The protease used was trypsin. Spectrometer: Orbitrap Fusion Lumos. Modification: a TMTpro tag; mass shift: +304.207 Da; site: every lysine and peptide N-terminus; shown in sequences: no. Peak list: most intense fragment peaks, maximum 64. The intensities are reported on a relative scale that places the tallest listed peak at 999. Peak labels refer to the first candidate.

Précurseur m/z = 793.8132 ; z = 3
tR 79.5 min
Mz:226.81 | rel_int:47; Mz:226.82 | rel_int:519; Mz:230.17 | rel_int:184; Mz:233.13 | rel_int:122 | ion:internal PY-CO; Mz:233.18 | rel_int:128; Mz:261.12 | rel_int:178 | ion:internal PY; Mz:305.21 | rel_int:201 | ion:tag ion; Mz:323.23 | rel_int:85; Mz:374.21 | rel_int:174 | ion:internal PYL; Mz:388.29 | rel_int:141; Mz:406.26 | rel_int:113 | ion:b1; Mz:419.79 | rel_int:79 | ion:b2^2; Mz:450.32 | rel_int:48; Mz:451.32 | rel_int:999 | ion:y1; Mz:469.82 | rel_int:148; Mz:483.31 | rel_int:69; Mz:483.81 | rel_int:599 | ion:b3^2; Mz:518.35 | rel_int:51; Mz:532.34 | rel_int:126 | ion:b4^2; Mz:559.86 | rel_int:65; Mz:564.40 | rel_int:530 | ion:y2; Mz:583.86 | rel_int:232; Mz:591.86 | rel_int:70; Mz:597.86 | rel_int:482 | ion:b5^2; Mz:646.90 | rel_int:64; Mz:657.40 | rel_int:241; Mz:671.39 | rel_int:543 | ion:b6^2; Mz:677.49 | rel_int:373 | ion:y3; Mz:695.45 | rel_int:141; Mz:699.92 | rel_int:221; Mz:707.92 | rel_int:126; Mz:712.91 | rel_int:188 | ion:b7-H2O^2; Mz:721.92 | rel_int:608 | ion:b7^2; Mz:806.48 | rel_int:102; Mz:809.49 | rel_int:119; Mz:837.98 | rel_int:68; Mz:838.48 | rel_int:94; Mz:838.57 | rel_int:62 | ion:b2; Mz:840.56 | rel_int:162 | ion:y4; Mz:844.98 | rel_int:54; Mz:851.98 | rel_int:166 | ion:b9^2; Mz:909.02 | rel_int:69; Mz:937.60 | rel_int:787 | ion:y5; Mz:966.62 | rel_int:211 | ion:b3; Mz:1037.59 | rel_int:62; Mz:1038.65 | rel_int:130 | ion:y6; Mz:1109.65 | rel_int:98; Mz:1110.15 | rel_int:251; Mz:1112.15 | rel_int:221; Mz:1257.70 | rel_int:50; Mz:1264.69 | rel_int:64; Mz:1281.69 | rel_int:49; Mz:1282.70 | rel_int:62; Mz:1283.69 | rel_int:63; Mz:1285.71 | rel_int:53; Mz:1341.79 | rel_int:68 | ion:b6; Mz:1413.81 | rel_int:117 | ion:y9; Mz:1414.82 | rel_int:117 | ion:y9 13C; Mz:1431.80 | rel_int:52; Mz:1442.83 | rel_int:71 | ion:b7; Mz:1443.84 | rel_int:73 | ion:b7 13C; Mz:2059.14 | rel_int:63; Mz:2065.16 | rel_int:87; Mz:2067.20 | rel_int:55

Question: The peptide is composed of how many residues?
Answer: A total of 12 residues.

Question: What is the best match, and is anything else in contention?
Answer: TKQPMFTPYLIK
P(correct): 0.99